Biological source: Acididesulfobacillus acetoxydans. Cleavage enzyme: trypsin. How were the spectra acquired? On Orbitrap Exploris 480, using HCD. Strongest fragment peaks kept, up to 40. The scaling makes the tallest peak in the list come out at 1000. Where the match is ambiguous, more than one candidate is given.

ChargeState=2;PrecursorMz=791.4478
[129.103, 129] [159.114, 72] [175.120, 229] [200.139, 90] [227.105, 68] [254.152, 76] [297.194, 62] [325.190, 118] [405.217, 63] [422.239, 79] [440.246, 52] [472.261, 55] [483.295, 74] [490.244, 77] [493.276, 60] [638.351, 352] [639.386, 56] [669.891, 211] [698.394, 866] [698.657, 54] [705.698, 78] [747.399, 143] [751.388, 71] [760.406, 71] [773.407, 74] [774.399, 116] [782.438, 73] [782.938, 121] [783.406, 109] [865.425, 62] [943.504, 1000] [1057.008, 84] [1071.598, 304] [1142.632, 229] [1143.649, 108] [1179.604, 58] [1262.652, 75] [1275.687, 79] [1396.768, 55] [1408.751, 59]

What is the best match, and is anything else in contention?
SVGPVAKPVKEWER
ID confidence: 99%
Also possible: -

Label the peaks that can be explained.
175.120 (y1) | 490.244 (y3) | 943.504 (y7) | 472.261 (y7^2+) | 1071.598 (y8) | 1142.632 (y9) | 669.891 (y11^2+) | 698.394 (y12^2+) | 440.246 (b5) | 639.386 (b7) | 422.239 (b5-H2O) | 493.276 (b6-H2O) | 159.114 (a2) | 782.438 (p-H2O^2+) | 782.938 (p-NH3^2+) | 200.139 (internal AK) | 254.152 (internal VGP) | 297.194 (internal AKP) | 325.190 (internal GPVA)